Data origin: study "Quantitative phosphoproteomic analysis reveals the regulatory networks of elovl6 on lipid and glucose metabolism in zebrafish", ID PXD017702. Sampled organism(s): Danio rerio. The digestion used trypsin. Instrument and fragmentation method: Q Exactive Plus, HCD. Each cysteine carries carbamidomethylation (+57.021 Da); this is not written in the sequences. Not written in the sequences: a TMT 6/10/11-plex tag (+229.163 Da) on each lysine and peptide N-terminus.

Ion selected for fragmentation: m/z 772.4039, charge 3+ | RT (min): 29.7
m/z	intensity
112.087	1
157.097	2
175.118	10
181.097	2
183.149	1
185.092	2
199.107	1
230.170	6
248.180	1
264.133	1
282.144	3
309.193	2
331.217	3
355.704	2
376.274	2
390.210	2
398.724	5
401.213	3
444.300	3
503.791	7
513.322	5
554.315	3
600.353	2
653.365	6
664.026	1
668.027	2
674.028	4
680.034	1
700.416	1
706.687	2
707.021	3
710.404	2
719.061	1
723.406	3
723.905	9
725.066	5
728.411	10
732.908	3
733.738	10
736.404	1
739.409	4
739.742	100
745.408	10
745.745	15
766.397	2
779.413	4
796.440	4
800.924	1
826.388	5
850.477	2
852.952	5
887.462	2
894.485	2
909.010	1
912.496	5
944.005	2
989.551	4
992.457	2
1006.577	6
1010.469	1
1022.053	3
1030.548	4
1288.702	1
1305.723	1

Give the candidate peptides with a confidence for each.
1. TIS(ph)SQPSPTTPLPAARPER - near certain

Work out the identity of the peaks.
imm(R-17) (112.087); internal PS-28 (157.097); y1 (175.118); internal PT-18 (181.097); internal PS (185.092); internal PT (199.107); cleaved tag (230.170); internal PSP-18 (264.133); internal PSP (282.144); b1 (331.217); y7-17^2 (390.210); y7^2 (398.724); y3 (401.213); b2 (444.300); y9^2 (503.791); b3-98 (513.322); y10^2 (554.315); b4-98 (600.353); y12^2 (653.365); b5-98 (728.411); y14-18^2 (736.404); precursor-98^3 (739.742); y14^2 (745.408); precursor-18^3 (766.397); y7-17 (779.413); y7 (796.440); y15-17^2 (800.924); b5 (826.388); y16^2 (852.952); y17-98^2 (887.462); b16-98^2 (909.010); b7-98 (912.496); y18-98^2 (944.005); y9-17 (989.551); b7-18 (992.457); y9 (1006.577); b7 (1010.469); b18-98^2 (1022.053); y12-17 (1288.702); y12 (1305.723)